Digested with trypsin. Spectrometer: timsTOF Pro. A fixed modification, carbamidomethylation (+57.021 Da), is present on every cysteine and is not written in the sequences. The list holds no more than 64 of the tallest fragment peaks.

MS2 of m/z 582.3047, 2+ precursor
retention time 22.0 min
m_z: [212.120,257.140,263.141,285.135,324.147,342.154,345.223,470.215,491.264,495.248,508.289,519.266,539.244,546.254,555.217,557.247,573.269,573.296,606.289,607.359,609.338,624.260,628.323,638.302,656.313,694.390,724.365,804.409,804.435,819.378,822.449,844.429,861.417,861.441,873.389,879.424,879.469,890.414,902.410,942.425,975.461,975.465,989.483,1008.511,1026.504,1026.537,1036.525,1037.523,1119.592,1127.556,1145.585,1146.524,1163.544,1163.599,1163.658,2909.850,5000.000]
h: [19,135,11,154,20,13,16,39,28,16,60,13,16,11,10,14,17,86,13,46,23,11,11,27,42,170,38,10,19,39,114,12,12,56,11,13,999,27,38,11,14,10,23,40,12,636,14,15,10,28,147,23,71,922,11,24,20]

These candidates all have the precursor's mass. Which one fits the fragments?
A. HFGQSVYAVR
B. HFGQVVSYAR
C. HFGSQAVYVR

HFGQSVYAVR, choice A.

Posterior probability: 0.99
Peak identities:
| m/z | ion |
|---|---|
| 257.140 | a2 |
| 263.141 | int. VY |
| 285.135 | b2 |
| 324.147 | b3-18 |
| 342.154 | b3 |
| 345.223 | y3 |
| 470.215 | b4 |
| 491.264 | y4-17 |
| 495.248 | b9^2 |
| 508.289 | y4 |
| 557.247 | b5 |
| 573.296 | precursor-18^2 |
| 607.359 | y5 |
| 628.323 | a6 |
| 638.302 | b6-18 |
| 656.313 | b6 |
| 694.390 | y6 |
| 804.435 | y7-18 |
| 819.378 | b7 |
| 822.449 | y7 |
| 873.389 | b8-17 |
| 879.469 | y8 |
| 890.414 | b8 |
| 989.483 | b9 |
| 1026.537 | y9 |
| 1163.599 | precursor |